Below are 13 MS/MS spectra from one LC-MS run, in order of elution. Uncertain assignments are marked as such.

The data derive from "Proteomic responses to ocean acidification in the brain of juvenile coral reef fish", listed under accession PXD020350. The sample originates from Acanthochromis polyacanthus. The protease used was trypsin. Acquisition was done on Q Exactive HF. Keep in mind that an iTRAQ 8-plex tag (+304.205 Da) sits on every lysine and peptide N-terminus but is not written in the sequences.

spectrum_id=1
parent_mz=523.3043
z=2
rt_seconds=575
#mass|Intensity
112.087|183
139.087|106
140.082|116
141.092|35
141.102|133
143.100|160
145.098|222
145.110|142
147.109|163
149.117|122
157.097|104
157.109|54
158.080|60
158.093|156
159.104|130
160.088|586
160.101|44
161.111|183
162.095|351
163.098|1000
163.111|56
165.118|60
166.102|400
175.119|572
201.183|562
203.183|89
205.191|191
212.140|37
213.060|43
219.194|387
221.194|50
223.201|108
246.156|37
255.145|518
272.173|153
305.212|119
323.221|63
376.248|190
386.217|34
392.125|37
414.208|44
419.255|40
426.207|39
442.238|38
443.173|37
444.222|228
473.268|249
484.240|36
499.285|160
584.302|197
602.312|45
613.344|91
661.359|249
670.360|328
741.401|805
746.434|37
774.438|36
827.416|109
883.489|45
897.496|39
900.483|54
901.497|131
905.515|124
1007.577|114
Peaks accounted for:
175.119  y1
272.173  y2
613.344  y7
670.360  y8
376.248  b1
661.359  b6
774.438  b7
157.109  y1-H2O
158.093  y1-NH3
255.145  y2-NH3
112.087  immonium R-NH3
305.212  whole tag
Ranked matches:
* AGGGGGLPR	70%

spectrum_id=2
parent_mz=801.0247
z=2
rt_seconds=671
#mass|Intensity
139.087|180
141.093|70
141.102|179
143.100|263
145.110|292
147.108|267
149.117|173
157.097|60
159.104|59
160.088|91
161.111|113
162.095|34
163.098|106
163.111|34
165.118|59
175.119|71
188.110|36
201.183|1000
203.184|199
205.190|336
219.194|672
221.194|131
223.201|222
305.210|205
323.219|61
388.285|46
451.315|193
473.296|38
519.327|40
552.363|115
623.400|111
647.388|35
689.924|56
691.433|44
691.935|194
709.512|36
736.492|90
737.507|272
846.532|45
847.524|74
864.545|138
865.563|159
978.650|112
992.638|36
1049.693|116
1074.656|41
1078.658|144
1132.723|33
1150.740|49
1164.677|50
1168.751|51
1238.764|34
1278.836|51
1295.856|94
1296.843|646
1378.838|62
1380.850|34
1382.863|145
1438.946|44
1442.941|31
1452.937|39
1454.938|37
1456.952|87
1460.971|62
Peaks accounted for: none made
Ranked matches: not identified

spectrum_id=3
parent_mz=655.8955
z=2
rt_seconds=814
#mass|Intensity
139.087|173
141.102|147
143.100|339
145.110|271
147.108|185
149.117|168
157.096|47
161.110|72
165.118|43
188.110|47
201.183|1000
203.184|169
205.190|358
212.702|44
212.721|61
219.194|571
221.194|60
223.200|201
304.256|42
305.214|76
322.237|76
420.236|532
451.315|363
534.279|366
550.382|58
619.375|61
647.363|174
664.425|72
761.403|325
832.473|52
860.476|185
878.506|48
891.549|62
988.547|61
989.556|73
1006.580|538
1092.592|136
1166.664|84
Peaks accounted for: none made
Ranked matches: none found

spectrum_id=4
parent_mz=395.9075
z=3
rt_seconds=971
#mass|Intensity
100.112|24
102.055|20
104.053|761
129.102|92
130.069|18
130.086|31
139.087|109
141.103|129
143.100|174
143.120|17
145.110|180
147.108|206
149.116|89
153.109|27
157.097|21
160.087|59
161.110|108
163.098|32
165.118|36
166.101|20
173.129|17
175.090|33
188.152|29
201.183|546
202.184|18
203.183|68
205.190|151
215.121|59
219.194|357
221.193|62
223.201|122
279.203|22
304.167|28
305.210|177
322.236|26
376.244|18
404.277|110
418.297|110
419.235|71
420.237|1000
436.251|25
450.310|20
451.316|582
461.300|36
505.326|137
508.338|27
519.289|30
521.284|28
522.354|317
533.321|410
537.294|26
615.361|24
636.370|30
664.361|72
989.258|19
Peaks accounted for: none made
Ranked matches: unidentified

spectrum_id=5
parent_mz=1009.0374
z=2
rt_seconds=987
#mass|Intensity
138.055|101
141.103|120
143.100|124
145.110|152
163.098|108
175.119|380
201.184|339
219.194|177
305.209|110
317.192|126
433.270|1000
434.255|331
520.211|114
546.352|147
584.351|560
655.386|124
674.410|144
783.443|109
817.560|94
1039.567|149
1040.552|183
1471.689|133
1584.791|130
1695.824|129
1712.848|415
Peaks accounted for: none made
Ranked matches: no confident match

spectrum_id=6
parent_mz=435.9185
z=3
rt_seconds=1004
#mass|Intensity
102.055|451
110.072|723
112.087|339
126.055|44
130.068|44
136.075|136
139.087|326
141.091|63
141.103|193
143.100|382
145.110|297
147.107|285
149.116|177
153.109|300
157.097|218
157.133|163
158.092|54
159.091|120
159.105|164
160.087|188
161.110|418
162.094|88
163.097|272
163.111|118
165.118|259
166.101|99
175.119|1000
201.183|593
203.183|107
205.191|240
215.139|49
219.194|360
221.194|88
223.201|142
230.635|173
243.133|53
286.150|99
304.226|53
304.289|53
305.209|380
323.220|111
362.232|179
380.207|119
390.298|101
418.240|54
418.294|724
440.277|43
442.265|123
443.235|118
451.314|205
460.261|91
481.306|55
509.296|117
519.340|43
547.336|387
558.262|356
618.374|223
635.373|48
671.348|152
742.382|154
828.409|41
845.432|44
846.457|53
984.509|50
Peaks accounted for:
175.119  y1
460.261  y3
230.635  y3++
380.207  y6++
418.294  b1
547.336  b2
618.374  b3
158.092  y1-NH3
286.150  y2-H2O
443.235  y3-NH3
558.262  y4-NH3
671.348  y5-NH3
742.382  y6-NH3
390.298  a1
519.340  a2
102.055  immonium E
112.087  immonium R-NH3
305.209  whole tag
Ranked matches:
* LEALDRER	60%

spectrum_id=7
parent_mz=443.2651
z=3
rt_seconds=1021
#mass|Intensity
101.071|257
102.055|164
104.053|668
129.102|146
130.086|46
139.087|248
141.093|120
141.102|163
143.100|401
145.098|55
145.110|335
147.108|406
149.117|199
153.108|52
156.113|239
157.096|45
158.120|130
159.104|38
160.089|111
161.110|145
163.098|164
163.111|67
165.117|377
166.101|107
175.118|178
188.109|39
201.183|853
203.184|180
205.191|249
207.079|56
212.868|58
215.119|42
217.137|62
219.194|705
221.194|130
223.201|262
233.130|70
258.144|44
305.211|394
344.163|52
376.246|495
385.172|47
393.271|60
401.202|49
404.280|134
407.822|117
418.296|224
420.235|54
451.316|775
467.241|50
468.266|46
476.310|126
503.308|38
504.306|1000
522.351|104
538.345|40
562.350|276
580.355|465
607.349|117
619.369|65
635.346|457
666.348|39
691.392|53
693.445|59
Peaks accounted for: none made
Ranked matches: no peptide assigned

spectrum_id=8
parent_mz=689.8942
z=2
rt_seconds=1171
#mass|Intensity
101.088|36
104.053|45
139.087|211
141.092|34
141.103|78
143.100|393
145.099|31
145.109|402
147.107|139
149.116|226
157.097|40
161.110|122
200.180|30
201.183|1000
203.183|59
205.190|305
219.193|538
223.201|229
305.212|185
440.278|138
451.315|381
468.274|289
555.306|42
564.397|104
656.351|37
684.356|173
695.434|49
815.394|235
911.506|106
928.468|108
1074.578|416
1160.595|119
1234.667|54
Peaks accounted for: none made
Ranked matches: unassigned

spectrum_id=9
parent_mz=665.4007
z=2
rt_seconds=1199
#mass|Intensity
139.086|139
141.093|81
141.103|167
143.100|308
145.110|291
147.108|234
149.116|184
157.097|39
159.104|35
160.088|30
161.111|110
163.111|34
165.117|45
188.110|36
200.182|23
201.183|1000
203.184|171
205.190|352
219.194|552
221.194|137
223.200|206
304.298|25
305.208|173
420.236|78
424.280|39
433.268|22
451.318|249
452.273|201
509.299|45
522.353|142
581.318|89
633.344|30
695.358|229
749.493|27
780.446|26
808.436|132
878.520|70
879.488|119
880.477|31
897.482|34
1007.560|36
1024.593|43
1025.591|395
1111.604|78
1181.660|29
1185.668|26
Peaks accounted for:
451.318  y1
522.353  y2
749.493  y5
878.520  y6
452.273  b1
581.318  b2
808.436  b5
879.488  b6
424.280  a1
Ranked matches:
* FEAGVAK	40%

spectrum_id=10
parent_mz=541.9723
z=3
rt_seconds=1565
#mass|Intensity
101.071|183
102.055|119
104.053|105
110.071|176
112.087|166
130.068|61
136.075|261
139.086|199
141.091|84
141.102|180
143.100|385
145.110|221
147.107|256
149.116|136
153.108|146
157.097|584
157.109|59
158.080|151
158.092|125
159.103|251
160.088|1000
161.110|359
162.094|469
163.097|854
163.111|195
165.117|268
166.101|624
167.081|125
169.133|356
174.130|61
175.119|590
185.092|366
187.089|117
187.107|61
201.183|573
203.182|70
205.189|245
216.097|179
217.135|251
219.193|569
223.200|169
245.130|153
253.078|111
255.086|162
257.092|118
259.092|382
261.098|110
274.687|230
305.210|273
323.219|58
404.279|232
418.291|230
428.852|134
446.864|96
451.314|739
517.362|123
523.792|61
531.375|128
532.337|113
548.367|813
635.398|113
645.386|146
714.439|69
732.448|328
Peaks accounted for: none made
Ranked matches: no confident match

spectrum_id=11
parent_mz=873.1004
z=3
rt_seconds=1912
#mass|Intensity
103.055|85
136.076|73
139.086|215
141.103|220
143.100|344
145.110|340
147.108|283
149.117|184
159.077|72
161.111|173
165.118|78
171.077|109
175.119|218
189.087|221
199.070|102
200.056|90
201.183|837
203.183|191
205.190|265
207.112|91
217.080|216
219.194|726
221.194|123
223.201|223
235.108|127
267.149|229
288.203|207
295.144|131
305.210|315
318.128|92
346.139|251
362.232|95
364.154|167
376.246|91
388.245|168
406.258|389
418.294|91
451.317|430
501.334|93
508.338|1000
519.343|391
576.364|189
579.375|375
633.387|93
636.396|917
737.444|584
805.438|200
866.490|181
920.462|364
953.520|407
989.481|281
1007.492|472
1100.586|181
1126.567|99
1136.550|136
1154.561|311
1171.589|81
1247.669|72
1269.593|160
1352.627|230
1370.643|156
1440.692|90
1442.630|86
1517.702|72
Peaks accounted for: none made
Ranked matches: none found

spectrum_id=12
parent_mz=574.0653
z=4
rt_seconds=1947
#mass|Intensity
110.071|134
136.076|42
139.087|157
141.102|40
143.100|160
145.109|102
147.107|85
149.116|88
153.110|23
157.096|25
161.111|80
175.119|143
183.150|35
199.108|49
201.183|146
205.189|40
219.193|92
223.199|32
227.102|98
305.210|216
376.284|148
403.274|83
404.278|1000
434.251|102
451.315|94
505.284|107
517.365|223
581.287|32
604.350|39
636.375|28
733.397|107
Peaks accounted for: none made
Ranked matches: none found

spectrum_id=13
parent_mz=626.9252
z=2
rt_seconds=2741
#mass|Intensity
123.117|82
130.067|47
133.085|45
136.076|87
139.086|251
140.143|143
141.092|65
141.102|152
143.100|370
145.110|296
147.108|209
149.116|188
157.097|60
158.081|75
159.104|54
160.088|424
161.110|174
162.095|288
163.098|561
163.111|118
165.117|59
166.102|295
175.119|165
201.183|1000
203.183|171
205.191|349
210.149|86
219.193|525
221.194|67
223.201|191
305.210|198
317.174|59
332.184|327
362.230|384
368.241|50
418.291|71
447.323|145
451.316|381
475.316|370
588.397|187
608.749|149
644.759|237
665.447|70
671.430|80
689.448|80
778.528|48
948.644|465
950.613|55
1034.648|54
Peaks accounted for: none made
Ranked matches: none found